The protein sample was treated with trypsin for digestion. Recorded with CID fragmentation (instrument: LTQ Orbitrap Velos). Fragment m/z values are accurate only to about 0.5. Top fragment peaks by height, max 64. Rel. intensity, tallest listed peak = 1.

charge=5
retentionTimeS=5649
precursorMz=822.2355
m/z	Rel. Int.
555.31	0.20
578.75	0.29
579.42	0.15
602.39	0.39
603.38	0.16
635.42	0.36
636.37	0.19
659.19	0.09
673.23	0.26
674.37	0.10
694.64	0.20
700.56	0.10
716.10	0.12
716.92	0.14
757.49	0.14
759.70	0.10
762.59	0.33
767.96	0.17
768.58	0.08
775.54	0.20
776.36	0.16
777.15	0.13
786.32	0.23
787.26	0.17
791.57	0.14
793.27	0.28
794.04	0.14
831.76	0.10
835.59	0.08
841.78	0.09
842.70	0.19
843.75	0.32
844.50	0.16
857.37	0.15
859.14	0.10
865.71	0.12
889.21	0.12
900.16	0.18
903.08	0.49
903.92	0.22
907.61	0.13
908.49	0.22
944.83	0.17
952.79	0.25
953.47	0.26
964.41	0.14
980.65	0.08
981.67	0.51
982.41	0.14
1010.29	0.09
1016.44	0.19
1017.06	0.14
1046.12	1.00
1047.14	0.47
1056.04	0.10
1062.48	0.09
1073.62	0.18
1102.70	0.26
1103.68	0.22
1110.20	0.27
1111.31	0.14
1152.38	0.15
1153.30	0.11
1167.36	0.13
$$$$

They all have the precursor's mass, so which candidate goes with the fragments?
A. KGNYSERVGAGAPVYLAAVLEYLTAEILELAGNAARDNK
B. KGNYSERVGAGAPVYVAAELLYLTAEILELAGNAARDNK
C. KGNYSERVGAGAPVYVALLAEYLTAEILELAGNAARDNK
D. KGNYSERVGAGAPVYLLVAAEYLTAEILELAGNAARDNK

A (KGNYSERVGAGAPVYLAAVLEYLTAEILELAGNAARDNK). Number of matched b and y ions: 30 for A, 19 for B, 20 for C and 22 for D.

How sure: 0.99
Matched peaks:
| m/z | ion |
|---|---|
| 843.75 | y16++ |
| 981.67 | y18++ |
| 1046.12 | y19++ |
| 1102.70 | y20++ |
| 1152.38 | y21++ |
| 1062.48 | b10 |
| 775.54 | b15++ |
| 903.08 | b18++ |
| 952.79 | b19++ |
| 1073.62 | b21++ |